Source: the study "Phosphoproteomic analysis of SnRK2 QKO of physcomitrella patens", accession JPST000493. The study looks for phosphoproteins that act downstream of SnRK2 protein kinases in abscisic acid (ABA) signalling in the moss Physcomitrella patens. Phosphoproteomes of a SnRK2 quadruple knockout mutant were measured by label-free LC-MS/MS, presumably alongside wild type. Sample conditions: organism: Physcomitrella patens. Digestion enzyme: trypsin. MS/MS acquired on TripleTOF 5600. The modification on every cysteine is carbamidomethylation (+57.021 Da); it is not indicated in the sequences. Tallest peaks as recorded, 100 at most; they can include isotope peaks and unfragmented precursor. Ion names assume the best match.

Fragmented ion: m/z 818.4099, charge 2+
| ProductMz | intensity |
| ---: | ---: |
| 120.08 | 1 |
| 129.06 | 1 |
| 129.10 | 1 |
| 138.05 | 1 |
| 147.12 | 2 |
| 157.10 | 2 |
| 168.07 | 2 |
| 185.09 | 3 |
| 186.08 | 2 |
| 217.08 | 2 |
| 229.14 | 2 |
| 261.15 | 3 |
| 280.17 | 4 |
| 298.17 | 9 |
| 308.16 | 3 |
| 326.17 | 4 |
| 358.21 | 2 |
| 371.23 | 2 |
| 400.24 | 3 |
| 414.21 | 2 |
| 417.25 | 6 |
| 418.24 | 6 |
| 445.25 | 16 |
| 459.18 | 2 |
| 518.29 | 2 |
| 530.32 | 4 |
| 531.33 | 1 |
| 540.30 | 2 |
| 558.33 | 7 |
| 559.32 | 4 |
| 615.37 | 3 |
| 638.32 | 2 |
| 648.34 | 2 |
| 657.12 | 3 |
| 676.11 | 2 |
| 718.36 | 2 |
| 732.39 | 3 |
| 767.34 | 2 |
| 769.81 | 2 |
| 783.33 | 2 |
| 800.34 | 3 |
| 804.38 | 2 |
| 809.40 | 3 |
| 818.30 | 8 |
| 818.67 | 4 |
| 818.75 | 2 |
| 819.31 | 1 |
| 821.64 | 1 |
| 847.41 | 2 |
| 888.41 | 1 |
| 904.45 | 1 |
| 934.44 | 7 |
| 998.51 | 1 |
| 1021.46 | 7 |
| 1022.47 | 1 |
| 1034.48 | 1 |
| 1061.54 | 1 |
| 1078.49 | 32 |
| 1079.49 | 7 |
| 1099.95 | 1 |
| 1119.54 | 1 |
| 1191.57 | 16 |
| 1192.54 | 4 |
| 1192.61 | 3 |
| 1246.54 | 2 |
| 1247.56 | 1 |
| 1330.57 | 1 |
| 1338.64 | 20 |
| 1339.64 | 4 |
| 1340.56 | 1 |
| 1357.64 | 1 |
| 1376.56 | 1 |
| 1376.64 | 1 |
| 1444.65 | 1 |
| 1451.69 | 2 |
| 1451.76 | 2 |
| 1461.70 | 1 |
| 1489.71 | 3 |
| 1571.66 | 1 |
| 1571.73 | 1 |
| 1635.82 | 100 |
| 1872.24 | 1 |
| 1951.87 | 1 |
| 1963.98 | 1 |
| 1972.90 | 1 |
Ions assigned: 518.29 (y4), 732.39 (y6 +DV), 847.41 (y7 +D), 934.44 (y8 +S), 1021.46 (y9 +S), 1078.49 (y10 +G), 1191.57 (y11 +L), 1338.64 (y12 +F), 185.09 (b2 +SP), 298.17 (b3 +I), 445.25 (b4 +F), 558.33 (b5 +L), 904.45 (b9), 1376.64 (b13), 1489.71 (b14 +I), 371.23 (y3-H2O), 280.17 (b3-H2O), 157.10 (a2), 809.40 (p-H2O++), 1635.82 (p), 120.08 (immonium F), 1022.47 (y9 isotope), 1079.49 (y10 isotope), 1339.64 (y12 isotope)
Peptide matches:
1) SPIFLGSSDDVEEIK	0.99
Calculated monoisotopic mass: 1634.8039 Da; Precursor mass error: +0.8 ppm; Intensity explained: 67%; Cleavages seen: 11 of 14; Order not fixed by the main ion series: S1-P2, D10-V11